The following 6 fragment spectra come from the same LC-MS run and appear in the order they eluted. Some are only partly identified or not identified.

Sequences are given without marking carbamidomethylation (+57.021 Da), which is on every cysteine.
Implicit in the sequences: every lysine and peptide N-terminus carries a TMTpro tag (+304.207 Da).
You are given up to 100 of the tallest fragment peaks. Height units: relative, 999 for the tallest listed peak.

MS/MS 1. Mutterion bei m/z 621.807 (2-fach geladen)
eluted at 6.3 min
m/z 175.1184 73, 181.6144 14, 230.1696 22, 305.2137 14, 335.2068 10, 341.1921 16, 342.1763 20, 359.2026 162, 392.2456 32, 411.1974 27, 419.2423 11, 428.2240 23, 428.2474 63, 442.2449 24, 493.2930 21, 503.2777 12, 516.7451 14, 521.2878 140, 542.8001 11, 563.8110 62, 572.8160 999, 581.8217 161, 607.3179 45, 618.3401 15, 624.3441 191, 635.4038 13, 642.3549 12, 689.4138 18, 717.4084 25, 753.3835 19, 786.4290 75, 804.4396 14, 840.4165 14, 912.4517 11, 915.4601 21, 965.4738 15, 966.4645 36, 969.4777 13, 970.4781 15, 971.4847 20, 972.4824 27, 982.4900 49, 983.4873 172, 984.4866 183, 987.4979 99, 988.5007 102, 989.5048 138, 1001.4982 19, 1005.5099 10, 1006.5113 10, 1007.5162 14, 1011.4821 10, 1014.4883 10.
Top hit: SEPVS(ph)PSR (99%)
Bonds covered: 6 of 7
Protein: Myocyte-specific enhancer factor 2D (MEF2D, Q14814)
Protein positions: 440-447
Taxon: Homo sapiens
Interpreted peaks: prec-H3PO4++ (572.8160) | y6-H3PO4 (624.3441) | y3 (359.2026) | b2 (521.2878) | b5-H3PO4 (786.4290) | y1 (175.1184) | b1 (392.2456) | b4 (717.4084) | y4-H3PO4 (428.2240) | a2 (493.2930) | y3-NH3 (342.1763) | y7-H3PO4 (753.3835) | a4 (689.4138) | y3-H2O (341.1921) | b3 (618.3401) | whole tag (305.2137) | b2-H2O (503.2777)

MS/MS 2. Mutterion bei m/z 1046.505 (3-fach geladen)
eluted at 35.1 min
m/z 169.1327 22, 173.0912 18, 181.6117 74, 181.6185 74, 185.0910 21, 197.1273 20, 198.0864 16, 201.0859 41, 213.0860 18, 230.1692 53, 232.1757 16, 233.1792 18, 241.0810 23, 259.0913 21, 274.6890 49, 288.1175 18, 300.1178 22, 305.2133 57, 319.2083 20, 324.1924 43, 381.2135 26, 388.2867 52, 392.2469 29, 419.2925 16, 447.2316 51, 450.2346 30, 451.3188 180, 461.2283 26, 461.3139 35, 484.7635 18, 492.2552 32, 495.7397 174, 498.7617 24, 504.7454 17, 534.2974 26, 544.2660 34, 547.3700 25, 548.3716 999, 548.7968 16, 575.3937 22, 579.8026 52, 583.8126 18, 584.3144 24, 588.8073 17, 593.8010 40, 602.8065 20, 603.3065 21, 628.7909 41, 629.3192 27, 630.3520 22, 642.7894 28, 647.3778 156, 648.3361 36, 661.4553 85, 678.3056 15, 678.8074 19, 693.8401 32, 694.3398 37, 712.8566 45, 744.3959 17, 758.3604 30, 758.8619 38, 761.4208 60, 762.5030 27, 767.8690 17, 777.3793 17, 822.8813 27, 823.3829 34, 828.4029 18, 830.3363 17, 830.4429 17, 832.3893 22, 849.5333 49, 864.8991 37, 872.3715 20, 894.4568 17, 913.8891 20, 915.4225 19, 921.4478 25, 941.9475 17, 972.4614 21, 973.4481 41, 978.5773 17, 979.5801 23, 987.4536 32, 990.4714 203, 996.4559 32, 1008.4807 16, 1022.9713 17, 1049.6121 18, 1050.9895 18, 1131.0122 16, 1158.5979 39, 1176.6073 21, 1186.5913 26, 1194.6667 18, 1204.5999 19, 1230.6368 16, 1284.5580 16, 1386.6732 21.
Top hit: RADNCS(ph)PVAEEETTGSAESTLPK (99%)
Bonds covered: 13 of 22
Protein: Protein TANC1 (TANC1, Q9C0D5)
Protein positions: 265-287
Taxon: Homo sapiens
Interpreted peaks: y2 (548.3716) | b6-H3PO4 (990.4714) | y1 (451.3188) | b6-H3PO4++ (495.7397) | b3 (647.3778) | y3 (661.4553) | b4 (761.4208) | whole tag (305.2133) | y2++ (274.6890) | y5 (849.5333) | b3++ (324.1924) | int. AE (201.0859) | b8-H3PO4++ (593.8010) | b11-H3PO4++ isotope (758.8619) | b10-H3PO4++ isotope (694.3398) | b1 (461.3139) | b12-H3PO4++ isotope (823.3829) | b7-H3PO4++ (544.2660) | b10-H3PO4++ (693.8401) | b11-H3PO4++ (758.3604) | b8++ (642.7894) | b12-H3PO4++ (822.8813) | b9-H3PO4++ (629.3192) | y4 (762.5030) | b4++ (381.2135) | b5++ (461.2283) | b8-H3PO4 (1186.5913) | b5 (921.4478) | int. EE-H2O (241.0810) | b3-NH3 (630.3520) | int. PV-CO (169.1327) | int. EE (259.0913) | b10-H3PO4 (1386.6732) | int. PV (197.1273) | b9++ isotope (678.8074) | int. SAE (288.1175) | int. AE-CO (173.0912) | y7 (1049.6121) | b4-NH3 (744.3959) | y6 (978.5773) | b8 (1284.5580) | b9++ (678.3056)

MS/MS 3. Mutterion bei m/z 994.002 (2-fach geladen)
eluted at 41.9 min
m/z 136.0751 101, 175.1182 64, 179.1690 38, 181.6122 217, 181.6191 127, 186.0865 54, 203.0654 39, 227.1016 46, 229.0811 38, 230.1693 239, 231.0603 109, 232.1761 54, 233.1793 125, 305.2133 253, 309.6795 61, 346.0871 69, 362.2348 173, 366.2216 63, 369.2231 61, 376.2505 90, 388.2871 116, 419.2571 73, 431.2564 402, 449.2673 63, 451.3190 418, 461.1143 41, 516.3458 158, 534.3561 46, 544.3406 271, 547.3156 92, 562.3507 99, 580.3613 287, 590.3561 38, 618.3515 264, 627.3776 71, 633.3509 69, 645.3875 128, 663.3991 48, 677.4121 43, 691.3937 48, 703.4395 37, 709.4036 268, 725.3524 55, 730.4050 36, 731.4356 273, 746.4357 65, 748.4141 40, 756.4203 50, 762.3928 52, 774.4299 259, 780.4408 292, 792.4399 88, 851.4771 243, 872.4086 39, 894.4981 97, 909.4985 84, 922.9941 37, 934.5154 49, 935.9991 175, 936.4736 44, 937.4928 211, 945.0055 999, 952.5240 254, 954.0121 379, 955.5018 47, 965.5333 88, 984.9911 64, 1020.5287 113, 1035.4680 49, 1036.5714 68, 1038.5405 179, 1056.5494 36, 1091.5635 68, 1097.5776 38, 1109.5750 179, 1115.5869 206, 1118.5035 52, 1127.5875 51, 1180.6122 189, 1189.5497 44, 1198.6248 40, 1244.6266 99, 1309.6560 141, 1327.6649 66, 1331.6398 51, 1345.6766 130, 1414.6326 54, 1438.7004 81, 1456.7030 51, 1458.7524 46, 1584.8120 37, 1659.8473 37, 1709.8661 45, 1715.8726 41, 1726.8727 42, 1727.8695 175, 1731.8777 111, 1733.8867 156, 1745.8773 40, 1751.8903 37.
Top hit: GS(ph)ITEYTAAEEK (99%)
Bonds covered: 11 of 11
Protein: BCL2/adenovirus E1B 19 kDa protein-interacting protein 2 (BNIP2, Q12982)
Protein positions: 113-124
Taxon: Homo sapiens
Interpreted peaks: prec-H3PO4++ (945.0055) | y1 (451.3190) | b2-H3PO4 (431.2564) | y4 (780.4408) | y2 (580.3613) | b3-H3PO4 (544.3406) | y3 (709.4036) | b5-H3PO4 (774.4299) | y6 (952.5240) | whole tag (305.2133) | y5 (851.4771) | b6-H3PO4 (937.4928) | y7 (1115.5869) | b9-H3PO4 (1180.6122) | b7-H3PO4 (1038.5405) | b8-H3PO4 (1109.5750) | b1 (362.2348) | b10-H3PO4 (1309.6560) | y9 (1345.6766) | b4-H3PO4 (645.3875) | immonium Y (136.0751) | y2-H2O (562.3507) | y8 (1244.6266) | b11-H3PO4 (1438.7004) | y9-H2O (1327.6649) | prec-H2O++ (984.9911) | b4-H2O (725.3524) | b7-H2O (1118.5035) | b6 (1035.4680) | y6-H2O (934.5154) | y3-H2O (691.3937) | y10 (1458.7524) | b8-H2O (1189.5497) | b5 (872.4086) | y7-H2O (1097.5776)

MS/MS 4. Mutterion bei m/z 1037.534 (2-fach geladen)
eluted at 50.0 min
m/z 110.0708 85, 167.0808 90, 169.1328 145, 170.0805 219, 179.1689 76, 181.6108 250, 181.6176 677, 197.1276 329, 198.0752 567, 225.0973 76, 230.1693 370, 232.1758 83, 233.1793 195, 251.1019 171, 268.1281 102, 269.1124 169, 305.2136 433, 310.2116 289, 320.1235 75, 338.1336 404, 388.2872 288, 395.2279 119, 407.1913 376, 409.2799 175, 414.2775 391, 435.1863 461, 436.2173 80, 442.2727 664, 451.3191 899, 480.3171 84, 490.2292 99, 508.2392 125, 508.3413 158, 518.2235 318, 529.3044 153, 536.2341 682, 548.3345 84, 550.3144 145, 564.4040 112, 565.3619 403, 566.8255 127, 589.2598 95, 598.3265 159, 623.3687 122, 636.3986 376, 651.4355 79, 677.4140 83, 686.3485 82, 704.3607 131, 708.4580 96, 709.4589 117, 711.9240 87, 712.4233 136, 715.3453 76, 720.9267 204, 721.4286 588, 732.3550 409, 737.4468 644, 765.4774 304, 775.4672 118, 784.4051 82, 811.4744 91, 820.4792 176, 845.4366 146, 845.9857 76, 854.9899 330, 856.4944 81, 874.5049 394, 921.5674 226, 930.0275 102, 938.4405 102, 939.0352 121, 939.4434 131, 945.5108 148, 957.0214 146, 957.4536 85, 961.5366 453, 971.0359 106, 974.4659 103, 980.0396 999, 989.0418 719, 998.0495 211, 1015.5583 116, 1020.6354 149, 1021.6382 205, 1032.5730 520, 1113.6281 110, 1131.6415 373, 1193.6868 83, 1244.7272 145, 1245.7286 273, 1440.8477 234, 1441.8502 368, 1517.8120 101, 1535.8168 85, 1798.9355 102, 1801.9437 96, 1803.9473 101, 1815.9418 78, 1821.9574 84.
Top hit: HSS(ph)WGDVGVGGSLK (85%)
Bonds covered: 9 of 13
Protein: Starch-binding domain-containing protein 1 (STBD1, O95210)
Protein positions: 209-222
Taxon: Homo sapiens
Interpreted peaks: y1 (451.3191) | b1 (442.2727) | whole tag (305.2136) | a1 (414.2775) | y5 (765.4774) | y7 (921.5674) | b3-H3PO4 (598.3265) | b2 (529.3044) | y8 (1020.6354) | y2 (564.4040) | y4 (708.4580) | immonium H (110.0708) | b4-H3PO4 (784.4051) | y3 (651.4355)

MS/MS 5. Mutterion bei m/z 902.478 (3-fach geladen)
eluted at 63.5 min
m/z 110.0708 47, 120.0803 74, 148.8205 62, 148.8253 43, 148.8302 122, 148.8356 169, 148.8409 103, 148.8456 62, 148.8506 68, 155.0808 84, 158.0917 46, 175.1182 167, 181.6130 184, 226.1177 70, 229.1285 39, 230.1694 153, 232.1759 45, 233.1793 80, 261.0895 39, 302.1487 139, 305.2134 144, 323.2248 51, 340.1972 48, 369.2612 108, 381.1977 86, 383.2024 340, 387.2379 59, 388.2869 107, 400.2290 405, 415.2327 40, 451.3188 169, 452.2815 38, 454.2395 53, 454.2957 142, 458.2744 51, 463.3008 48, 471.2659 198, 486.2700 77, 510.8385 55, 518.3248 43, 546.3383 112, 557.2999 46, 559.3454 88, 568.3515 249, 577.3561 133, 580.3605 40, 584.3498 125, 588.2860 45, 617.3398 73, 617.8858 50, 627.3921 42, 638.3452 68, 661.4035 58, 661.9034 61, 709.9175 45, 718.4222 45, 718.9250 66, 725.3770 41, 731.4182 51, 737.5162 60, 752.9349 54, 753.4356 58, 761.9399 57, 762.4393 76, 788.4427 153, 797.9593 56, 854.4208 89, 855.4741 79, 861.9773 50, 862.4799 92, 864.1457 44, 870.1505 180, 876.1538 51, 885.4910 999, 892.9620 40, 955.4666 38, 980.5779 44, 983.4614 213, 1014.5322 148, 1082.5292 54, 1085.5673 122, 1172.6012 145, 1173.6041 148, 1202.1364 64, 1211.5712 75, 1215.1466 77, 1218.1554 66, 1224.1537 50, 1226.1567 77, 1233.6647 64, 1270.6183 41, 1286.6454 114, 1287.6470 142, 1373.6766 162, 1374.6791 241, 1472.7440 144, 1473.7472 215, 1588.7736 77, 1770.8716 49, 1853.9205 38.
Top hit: KTS(ph)LDVSNSAEPGFLAPGAR (80%) or KT(ph)SLDVSNSAEPGFLAPGAR (15%)
Localization is not certain.
Protein: Neuron navigator 1 (NAV1, Q8NEY1)
Protein positions: 646-665
Taxon: Homo sapiens
Interpreted peaks for the first candidate: y9 (885.4910) | y4 (400.2290) | y4-NH3 (383.2024) | b5-H3PO4++ (568.3515) | y14 isotope (1374.6791) | y15 isotope (1473.7472) | y5 (471.2659) | y1 (175.1182) | y14 (1373.6766) | y8 (788.4427) | y12 isotope (1173.6041) | y10 (1014.5322) | y12 (1172.6012) | whole tag (305.2134) | y15 (1472.7440) | y13 isotope (1287.6470) | b3-H3PO4++ (454.2957) | int. PGF (302.1487) | y6 (584.3498) | y11 (1085.5673) | y13 (1286.6454) | b1++ (369.2612) | b11-H3PO4++ isotope (862.4799) | int. PG (155.0808) | int. PGFLA (486.2700) | b9-H3PO4++ isotope (762.4393) | immonium F (120.0803) | b5++ (617.3398) | int. APG (226.1177) | b8-H3PO4++ isotope (718.9250) | b5 (1233.6647) | b7-H3PO4++ isotope (661.9034) | b1 (737.5162) | b7-H3PO4++ (661.4035) | b9-H3PO4++ (761.9399) | b4-H3PO4++ (510.8385) | y5-NH3 (454.2395) | y7 (731.4182) | b6-H3PO4++ (617.8858) | b11-H3PO4++ (861.9773) | y1-NH3 (158.0917) | b8-H3PO4++ (718.4222) | int. PGFL (415.2327) | y2-NH3 (229.1285)

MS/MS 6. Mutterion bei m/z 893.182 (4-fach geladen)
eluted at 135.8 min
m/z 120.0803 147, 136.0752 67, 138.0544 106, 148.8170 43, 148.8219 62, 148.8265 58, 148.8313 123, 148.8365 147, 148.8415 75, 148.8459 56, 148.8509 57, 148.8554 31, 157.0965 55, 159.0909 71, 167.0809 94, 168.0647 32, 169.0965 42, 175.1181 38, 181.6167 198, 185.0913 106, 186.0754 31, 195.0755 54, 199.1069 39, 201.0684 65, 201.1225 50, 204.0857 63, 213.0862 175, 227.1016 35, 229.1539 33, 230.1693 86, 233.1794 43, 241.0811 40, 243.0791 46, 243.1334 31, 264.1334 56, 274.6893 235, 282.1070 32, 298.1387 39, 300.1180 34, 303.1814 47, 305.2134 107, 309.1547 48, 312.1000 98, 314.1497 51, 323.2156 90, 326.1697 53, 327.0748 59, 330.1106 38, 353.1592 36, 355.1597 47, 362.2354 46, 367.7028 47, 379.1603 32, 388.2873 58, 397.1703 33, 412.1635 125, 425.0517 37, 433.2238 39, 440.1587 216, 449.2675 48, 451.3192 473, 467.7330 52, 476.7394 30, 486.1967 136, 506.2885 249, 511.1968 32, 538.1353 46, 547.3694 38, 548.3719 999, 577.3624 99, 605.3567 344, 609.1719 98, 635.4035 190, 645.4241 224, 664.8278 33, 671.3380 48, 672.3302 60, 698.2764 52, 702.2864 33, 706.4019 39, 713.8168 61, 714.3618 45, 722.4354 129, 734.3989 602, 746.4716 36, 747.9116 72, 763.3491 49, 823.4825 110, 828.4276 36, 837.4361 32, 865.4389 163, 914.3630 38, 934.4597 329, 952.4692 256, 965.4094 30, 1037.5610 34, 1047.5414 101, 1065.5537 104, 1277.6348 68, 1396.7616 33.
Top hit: GSGVEMSLPDPSWDFS(ph)PPSFLETSSPK (75%) or GSGVEMSLPDPS(ph)WDFSPPSFLETSSPK (25%)
Localization is not certain.
Protein: Peroxisome proliferator-activated receptor gamma coactivator-related protein 1 (PPRC1, Q5VV67)
Protein positions: 195-221
Taxon: Homo sapiens
Interpreted peaks for the first candidate: y2 (548.3719) | b5 (734.3989) | y1 (451.3192) | b4 (605.3567) | b7-H2O (934.4597) | b7 (952.4692) | b3 (506.2885) | y2++ (274.6893) | y3 (635.4035) | int. PD (213.0862) | b6 (865.4389) | immonium F (120.0803) | int. DPSW (486.1967) | y4 (722.4354) | y5 (823.4825) | whole tag (305.2134) | int. PS (185.0913) | b8 (1065.5537) | b8-H2O (1047.5414) | a4 (577.3624) | int. PS-H2O (167.0809) | immonium W (159.0909) | b10 (1277.6348) | int. GV (157.0965) | int. LPD (326.1697) | int. PDPSWD (698.2764) | int. SL (201.1225) | int. PPSFLE (671.3380) | b2 (449.2675) | b1 (362.2354) | a5 (706.4019) | a8 (1037.5610) | int. DPS (300.1180) | y10 (1396.7616) | int. PDPS (397.1703) | int. DPS-H2O (282.1070) | int. LE (243.1334)

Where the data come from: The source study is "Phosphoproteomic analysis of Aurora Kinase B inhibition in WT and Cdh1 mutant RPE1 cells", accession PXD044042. Organism(s): Homo sapiens. The study asks how inhibition of Aurora kinase B with barasertib changes protein phosphorylation in wild-type and Cdh1 mutant RPE1 cells. Conditions were multiplexed with TMT16 labelling, and phosphopeptides were enriched and analysed; both runs hold the pooled labelled mix. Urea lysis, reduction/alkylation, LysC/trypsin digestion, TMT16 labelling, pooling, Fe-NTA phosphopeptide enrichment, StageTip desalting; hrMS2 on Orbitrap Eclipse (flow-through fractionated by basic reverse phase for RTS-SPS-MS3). Sample details: strain: RPE1; material: cells; tmt mix: wild type and Cdh1 mutant, barasertib and untreated. Digestion: trypsin. Which instrument and fragmentation? Orbitrap Eclipse and HCD.